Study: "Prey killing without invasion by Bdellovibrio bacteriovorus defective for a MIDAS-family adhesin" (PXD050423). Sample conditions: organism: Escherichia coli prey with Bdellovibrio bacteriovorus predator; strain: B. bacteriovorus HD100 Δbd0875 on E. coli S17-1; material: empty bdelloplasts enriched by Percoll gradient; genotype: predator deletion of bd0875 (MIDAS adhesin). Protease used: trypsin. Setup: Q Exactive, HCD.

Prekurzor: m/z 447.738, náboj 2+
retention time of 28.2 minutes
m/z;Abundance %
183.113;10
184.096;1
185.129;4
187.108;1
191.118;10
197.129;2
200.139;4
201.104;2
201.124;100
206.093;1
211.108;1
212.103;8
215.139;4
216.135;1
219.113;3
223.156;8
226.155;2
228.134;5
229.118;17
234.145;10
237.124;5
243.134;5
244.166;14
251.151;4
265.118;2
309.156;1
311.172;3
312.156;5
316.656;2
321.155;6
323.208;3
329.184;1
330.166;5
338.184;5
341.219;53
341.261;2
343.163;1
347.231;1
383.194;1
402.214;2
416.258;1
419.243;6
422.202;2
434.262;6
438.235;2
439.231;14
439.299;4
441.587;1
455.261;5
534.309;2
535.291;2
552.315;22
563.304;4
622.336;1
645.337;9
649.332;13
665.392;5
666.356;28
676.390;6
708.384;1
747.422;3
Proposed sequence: DLNLTYR (high)
Formula: C39H63N11O13
Theoretical neutral mass: 893.4607 Da
Share of listed intensity explained: 65%
Measured neutral mass: 893.461 Da
Interpreted peaks: 338.18 y2, 439.23 y3, 552.32 y4, 666.36 y5, 229.12 b2, 343.16 b3, 321.16 y2-NH3, 422.20 y3-NH3, 534.31 y4-H2O, 535.29 y4-NH3, 649.33 y5-NH3, 211.11 b2-H2O, 438.24 b4-H2O, 201.12 a2, 197.13 internal LT-H2O, 200.14 internal LN-CO, 215.14 internal LT, 228.13 internal LN, 237.12 internal TY-CO, 265.12 internal TY, 311.17 internal NLT-H2O, 329.18 internal NLT, 341.22 internal LNL